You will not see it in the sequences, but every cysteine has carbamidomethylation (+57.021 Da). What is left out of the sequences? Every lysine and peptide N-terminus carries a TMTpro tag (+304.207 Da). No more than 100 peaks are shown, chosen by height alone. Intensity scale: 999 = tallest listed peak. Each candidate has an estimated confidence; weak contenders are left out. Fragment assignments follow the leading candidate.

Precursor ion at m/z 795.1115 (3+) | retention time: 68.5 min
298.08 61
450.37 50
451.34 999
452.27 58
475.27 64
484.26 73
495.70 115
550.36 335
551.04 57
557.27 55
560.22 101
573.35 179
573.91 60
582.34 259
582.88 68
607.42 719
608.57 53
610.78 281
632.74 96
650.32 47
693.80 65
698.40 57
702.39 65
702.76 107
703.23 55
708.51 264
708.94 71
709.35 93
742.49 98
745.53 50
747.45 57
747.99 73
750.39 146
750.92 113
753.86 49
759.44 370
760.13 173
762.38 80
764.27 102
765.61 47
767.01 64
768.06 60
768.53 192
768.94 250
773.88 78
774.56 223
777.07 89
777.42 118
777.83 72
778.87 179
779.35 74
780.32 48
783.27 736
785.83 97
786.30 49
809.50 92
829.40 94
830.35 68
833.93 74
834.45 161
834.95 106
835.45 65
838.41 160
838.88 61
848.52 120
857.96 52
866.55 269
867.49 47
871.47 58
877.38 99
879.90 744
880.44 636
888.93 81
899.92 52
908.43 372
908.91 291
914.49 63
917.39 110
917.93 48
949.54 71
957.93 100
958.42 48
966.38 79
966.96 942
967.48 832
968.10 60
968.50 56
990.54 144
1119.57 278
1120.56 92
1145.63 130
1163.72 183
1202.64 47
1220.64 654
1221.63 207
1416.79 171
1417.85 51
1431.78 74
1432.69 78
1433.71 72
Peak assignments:
y1: 451.34
y2: 550.36
y3: 607.42
y4: 708.51
y5: 809.50
y6: 866.55
y7: 967.48
y7(2+): 484.26
y9: 1163.72
y9(2+): 582.34
y10(2+): 632.74
y12(2+): 753.86
b4: 762.38
b5: 877.38
b6: 990.54
b7: 1119.57
b8: 1220.64
b8(2+): 610.78
b10: 1416.79
b10(2+): 708.94
b11(2+): 759.44
b13(2+): 838.41
b14(2+): 888.93
b15(2+): 917.39
b16(2+): 966.96
y6-H2O: 848.52
y7-H2O: 949.54
y9-H2O(2+): 573.35
b8-H2O: 1202.64
b9-H2O(2+): 650.32
b11-H2O(2+): 750.39
b12-H2O(2+): 778.87
b13-H2O(2+): 829.40
b14-H2O(2+): 879.90
b15-H2O(2+): 908.43
y1 13C: 452.27
y3 13C: 608.57
y6 13C: 867.49
b7 13C: 1120.56
b8 13C: 1221.63
b10 13C: 1417.85
Call: TEQVDIETPVTGTTGVK
Reliability: near certain, 99%
Alternatives: none found
Modifications: only the fixed ones
Chemical formula: C91[13C]14H177N21[15N]4O36
Theoretical neutral mass: 2382.3139 Da
Precursor error: -0.5 ppm
Share of listed intensity explained: 61%
Protein match: Uracil phosphoribosyltransferase (upp, A0A291QB59)
Protein positions: 49-65
Stretches of unproven order: T1-V4, P9-V10

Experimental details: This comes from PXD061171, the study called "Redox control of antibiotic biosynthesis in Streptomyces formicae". In terms of species, the sample is from Streptomyces formicae. Sample conditions: material: whole-cell biomass; medium: SFM agar; time: 5 days growth. Proteins were digested with trypsin. Recorded with CID fragmentation (instrument: Orbitrap Eclipse). Fragment m/z values are accurate only to about 0.5.